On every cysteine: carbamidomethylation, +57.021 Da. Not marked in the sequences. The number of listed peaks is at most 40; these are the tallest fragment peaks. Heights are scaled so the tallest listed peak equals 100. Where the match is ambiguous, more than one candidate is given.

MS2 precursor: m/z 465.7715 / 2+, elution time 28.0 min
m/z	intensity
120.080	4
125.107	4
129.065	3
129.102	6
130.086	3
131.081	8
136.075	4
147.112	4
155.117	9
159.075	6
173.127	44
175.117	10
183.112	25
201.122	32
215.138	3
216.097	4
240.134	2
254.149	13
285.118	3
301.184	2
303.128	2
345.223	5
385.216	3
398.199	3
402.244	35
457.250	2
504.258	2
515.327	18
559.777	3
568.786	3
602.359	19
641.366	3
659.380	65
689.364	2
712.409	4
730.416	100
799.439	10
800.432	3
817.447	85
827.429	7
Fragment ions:
ion	m/z
y1	175.117
y3	345.223
y4	402.244
y5	515.327
y6	602.359
y7	659.380
y8	730.416
y9	817.447
b2	201.122
y4-NH3	385.216
y7-H2O	641.366
y8-H2O	712.409
y9-H2O	799.439
b2-H2O	183.112
b3-H2O	254.149
b5-H2O	398.199
a2	173.127
int(AG)	129.065
int(SA-CO)	131.081
int(SA)	159.075
int(SAG)	216.097
int(SAGS)	303.128
Plausible peptides:
1) LSAGSIGGIR | very strong, 99%
Modified residues: none
Calculated monoisotopic mass: 929.5294 Da
Error: -1.1 ppm
Intensity explained: 88%
Protein match: Protein CLASP-2 (cls-2, P32744)
Organism: Caenorhabditis elegans
Neutral mass: 929.528 Da

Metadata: Organism: Caenorhabditis elegans. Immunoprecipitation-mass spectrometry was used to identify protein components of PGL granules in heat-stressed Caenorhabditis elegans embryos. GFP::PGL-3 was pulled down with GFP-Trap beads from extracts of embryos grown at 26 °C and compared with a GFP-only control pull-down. Conditions of this sample: material: embryos; treatment: heat stress (26 °C); extract: GFP-Trap immunoprecipitation. Digestion protease: trypsin. How were the spectra acquired? On Orbitrap Exploris 480, using HCD.